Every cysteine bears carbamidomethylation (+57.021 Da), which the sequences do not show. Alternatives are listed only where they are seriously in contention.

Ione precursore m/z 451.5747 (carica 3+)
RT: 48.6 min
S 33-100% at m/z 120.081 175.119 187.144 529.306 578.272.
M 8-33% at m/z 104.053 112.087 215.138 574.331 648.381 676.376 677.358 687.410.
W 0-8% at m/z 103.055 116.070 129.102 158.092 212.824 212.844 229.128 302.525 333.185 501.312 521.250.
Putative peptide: RTSIAFVGGMSAR (prob. 99%)
Chemical formula: C57H97N19O17S
Theoretical neutral mass: 1351.7031 Da
Error: -0.6 ppm
Explained intensity: 72%
Cleavages seen: 6 of 12
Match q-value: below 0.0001
Neutral mass: 1351.702 Da
Stretches of unproven order: R1-A5, G9-M10, S11-A12
Matched peaks: 104.053 immonium M | 112.087 immonium R-NH3 | 120.081 immonium F | 158.092 y1-NH3 | 175.119 y1 | 229.128 y2-NH3 | 333.185 y3 | 501.312 a5 | 521.250 y5 | 529.306 b5 | 578.272 y6 | 648.381 a6 | 676.376 b6

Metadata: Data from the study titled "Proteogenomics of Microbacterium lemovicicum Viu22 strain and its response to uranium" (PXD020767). The biological material was derived from Microbacterium sp. LEw-1055. Sample conditions: strain: Viu22. Enzyme: trypsin. The mass spectrometer used for acquisition was Q Exactive HF.